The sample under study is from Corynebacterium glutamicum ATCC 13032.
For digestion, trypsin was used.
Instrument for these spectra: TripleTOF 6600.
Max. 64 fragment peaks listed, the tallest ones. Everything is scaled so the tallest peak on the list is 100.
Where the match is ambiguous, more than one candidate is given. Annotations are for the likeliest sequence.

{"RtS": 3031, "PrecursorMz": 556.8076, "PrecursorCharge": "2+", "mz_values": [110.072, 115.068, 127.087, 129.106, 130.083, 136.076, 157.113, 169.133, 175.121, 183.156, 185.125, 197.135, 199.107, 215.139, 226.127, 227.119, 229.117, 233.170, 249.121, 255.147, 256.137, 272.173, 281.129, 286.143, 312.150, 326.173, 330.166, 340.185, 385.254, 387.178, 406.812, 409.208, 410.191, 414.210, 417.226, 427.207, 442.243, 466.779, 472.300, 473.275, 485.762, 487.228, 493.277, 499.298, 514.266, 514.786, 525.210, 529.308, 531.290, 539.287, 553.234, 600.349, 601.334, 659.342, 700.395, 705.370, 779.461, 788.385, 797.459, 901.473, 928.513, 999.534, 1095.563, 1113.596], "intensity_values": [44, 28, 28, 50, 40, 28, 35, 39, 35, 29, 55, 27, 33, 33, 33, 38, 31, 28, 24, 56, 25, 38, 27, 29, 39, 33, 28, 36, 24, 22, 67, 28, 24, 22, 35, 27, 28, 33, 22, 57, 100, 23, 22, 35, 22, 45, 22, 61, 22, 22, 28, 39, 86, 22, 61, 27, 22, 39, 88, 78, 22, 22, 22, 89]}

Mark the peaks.
- y7, 797.459
- y5, 601.334
- y6, 700.395
- y2-NH3, 255.147
- b2, 185.125
- y2, 272.173
- y1, 175.121
- y4, 472.300
- y7-H2O, 779.461
- y8, 928.513
- y9, 999.534

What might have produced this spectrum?
1) LAMPVETVPR (confidence 99%)

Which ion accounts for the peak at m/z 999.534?
The annotation at m/z 999.534 is y9, which stands for the last 9 residues (AMPVETVPR), charge 1+.

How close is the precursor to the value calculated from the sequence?
The m/z calculates to 556.8103, so the error is -4.8 ppm.

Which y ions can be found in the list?
y1, y2, y4, y5, y6, y7, y8 and y9.